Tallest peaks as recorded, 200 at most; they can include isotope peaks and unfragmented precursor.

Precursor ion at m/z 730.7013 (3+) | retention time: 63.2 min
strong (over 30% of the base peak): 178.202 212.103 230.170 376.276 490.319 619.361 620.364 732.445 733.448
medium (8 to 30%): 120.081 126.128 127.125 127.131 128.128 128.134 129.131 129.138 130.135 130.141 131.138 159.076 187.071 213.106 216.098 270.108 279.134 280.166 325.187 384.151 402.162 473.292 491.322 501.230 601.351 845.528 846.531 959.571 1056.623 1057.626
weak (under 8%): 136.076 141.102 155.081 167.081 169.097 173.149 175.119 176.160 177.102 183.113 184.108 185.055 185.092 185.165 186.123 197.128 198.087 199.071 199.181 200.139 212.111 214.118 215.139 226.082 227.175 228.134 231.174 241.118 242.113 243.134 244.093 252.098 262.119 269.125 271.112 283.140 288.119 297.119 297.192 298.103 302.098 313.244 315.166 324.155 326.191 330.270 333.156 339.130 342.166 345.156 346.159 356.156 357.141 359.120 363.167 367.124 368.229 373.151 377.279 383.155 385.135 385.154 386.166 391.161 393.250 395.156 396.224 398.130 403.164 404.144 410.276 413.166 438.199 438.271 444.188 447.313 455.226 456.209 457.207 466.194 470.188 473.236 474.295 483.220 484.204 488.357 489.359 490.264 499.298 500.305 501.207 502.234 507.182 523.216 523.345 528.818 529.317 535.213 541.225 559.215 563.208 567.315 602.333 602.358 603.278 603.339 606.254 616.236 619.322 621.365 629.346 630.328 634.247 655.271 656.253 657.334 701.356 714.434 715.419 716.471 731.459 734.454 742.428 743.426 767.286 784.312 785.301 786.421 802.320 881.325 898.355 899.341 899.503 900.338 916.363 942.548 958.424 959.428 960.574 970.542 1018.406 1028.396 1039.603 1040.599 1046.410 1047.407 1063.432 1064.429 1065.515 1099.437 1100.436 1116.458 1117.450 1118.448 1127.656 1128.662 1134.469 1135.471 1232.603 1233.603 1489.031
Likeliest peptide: DATNVGDEGGFAPNILENK[TMT6plex], firm
Elemental formula: C91[13C]4H149N24[15N]O34
Monoisotopic mass: 2189.0803 Da
Bond coverage: 14 of 18
From protein: Alpha-enolase (Eno1, P17182)
Location: 203-221
Protein's organism: Mus musculus
Neutral mass: 2189.082 Da
Order taken from the database: D1-A2, G6-E8
Matched peaks: F immonium (120.081) | reporter ion (126.128) | reporter ion (127.125) | reporter ion (127.131) | reporter ion (128.128) | reporter ion (128.134) | reporter ion (129.131) | reporter ion (129.138) | reporter ion (130.135) | reporter ion (130.141) | reporter ion (131.138) | int. AP-CO (141.102) | a2 (159.076) | int. AP (169.097) | int. PN-CO (184.108) | int. NV-CO (186.123) | b2 (187.071) | int. TN-H2O (198.087) | int. IL-CO (199.181) | int. NI-CO (200.139) | int. PN (212.103) | int. PN isotope (213.106) | int. NV (214.118) | int. LE-CO (215.139) | int. TN (216.098) | int. EN-H2O (226.082) | int. IL (227.175) | int. NI (228.134) | intact tag (230.170) | intact tag isotope (231.174) | int. LE (243.134) | int. EN (244.093) | int. GGF (262.119) | b3-H2O (270.108) | b3-H2O isotope (271.112) | int. APN (283.140) | b3 (288.119) | int. GDE (302.098) | int. TNV (315.166) | int. PNI (325.187) | int. PNI isotope (326.191) | int. GGFA (333.156) | int. GDEG (359.120) | y1 (376.276) | y1 isotope (377.279) | b4-H2O (384.151) | b4-NH3 (385.135) | b4-H2O isotope (385.154) | int. NVGD (386.166) | int. EGGF (391.161) | int. APNI (396.224) | b4 (402.162) | b4 isotope (403.164) | int. PNIL (438.271) | a5 (473.236) | y2-NH3 (473.292) | y2-NH3 isotope (474.295) | b5-H2O (483.220) | b5-NH3 (484.204) | y2 (490.319) | y2 isotope (491.322) | b5 (501.230) | b5 isotope (502.234) | y7 2+ (528.818) | y7 2+ isotope (529.317) | b6-NH3 (541.225) | int. PNILE (567.315) | y3-H2O (601.351) | y3-NH3 (602.333) | y3-H2O isotope (602.358) | y3-NH3 isotope (603.339) | y3 (619.361) | y3 isotope (620.364) | y3 2nd isotope (621.365) | b7-H2O (655.271) | b7-NH3 (656.253) | y4-H2O (714.434) | y4-NH3 (715.419) | y4 (732.445) | y4 isotope (733.448) | y4 2nd isotope (734.454) | b8-H2O (784.312) | b8-NH3 (785.301) | b8 (802.320) | y5 (845.528) | y5 isotope (846.531) | b10-H2O (898.355) | b10-NH3 (899.341) | b10-NH3 isotope (900.338) | b10 (916.363) | y6-NH3 (942.548) | y6 (959.571) | y6 isotope (960.574) | y7-NH3 (1039.603) | y7-NH3 isotope (1040.599) | b11-NH3 (1046.410) | b11-NH3 isotope (1047.407) | y7 (1056.623) | y7 isotope (1057.626) | b11 (1063.432) | b11 isotope (1064.429) | b12-H2O (1116.458) | b12-NH3 (1117.450) | b12-NH3 isotope (1118.448) | y8 (1127.656) | y8 isotope (1128.662) | b12 (1134.469) | b12 isotope (1135.471)

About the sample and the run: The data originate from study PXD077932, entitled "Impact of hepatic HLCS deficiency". This one is from Mus musculus. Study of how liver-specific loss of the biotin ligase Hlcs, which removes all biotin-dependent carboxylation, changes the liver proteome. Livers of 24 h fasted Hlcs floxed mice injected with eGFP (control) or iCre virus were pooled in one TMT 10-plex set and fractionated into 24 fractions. Experimental condition: run type: fraction series; material: liver; genotype: Hlcs floxed; time: 24 h fasted; tmt mix: eGFP-injected control and iCre-injected Hlcs liver knockout; fraction: 21. Digestion protease: trypsin. MS instrument: Orbitrap Fusion Lumos | fragmentation: HCD.